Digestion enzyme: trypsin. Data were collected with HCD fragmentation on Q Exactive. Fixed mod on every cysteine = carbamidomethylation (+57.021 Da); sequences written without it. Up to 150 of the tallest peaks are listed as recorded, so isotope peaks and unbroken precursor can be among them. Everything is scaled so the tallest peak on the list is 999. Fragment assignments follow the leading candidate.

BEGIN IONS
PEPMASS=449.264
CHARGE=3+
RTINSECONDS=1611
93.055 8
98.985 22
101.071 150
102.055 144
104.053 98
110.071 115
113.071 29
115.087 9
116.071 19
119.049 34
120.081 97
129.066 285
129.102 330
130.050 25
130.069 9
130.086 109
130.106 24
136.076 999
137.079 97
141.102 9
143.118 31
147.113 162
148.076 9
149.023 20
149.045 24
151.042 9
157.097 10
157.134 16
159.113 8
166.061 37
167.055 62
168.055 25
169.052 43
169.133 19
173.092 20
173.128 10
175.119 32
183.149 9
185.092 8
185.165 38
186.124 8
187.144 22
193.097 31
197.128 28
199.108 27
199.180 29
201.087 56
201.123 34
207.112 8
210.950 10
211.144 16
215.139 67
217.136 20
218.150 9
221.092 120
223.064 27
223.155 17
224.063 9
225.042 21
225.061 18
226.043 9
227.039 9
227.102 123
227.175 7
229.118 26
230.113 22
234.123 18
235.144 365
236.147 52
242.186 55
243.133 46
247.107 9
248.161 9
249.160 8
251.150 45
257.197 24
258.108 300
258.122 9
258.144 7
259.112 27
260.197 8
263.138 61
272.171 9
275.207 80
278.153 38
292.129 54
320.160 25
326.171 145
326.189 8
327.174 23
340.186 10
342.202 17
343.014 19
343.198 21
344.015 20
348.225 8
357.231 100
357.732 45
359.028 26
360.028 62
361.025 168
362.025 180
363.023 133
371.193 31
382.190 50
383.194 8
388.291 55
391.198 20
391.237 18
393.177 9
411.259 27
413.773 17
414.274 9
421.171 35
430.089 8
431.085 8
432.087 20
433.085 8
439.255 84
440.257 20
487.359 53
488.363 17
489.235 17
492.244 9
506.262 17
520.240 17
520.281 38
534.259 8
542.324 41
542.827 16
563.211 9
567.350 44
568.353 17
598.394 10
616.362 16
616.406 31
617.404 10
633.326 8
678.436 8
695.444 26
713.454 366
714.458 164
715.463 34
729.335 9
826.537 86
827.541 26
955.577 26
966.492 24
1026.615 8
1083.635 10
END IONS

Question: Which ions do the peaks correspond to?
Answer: 147.113 y1, 275.207 y2, 388.291 y3, 487.359 y4, 616.406 y5, 713.454 y6, 357.231 y6++, 826.537 y7, 413.773 y7++, 955.577 y8, 1026.615 y9, 1083.635 y10, 542.324 y10++, 263.138 b2, 320.160 b3, 391.198 b4, 520.240 b5, 633.326 b6, 129.102 y1-H2O, 130.086 y1-NH3, 257.197 y2-H2O, 598.394 y5-H2O, 695.444 y6-H2O, 348.225 y6-H2O++, 235.144 a2, 492.244 a5, 258.108 GAE internal, 292.129 YGA internal, 326.171 PEV internal, 340.186 ELP internal, 342.202 EVL internal, 371.193 GAEL internal, 421.171 YGAE internal, 439.255 LPEV internal, 567.350 PEVLK internal, 102.055 imm(E), 136.076 imm(Y), 137.079 imm(Y) M+1, 236.147 a2 M+1, 259.112 GAE internal M+1, 327.174 PEV internal M+1, 357.732 y6++ M+1, 414.274 y7++ M+1, 440.257 LPEV internal M+1, 488.363 y4 M+1, 542.827 y10++ M+1, 568.353 PEVLK internal M+1, 617.404 y5 M+1, 714.458 y6 M+1, 715.463 y6 M+2, 827.541 y7 M+1

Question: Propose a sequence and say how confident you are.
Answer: VYGAELPEVLKK, very high, 99%